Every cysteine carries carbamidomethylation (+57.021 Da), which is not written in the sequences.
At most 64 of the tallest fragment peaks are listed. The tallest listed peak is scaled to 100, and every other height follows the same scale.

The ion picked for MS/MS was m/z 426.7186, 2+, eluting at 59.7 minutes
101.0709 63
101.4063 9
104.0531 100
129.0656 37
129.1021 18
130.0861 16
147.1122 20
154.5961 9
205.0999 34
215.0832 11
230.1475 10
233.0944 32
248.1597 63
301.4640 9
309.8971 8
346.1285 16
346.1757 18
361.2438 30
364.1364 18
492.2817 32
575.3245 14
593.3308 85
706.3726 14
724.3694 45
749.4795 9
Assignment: GAMTMLTK, probability 0.99
PTMs: none | Formula: C35H65N9O11S2 | Precursor mass error: -2.2 ppm | Share of listed intensity explained: 90% | Bonds covered: 6 of 7 | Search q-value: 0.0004 | Order taken from the database: G1-A2
Ions assigned: y1 = 147.1122; y2 = 248.1597; y3 = 361.2438; y4 = 492.2817; y5 = 593.3308; y6 = 724.3694; b2 = 129.0656; y1-18 = 129.1021; y1-17 = 130.0861; y2-18 = 230.1475; y5-18 = 575.3245; a2 = 101.0709; int. MT-28 = 205.0999; int. MT-18 = 215.0832; int. MT = 233.0944; int. TML = 346.1757; int. MTM = 364.1364; Imm-M = 104.0531

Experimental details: Sample origin: Sus scrofa domesticus. The peptides come from proteins digested with trypsin. Mass spectrometer Q Exactive HF, fragmentation HCD.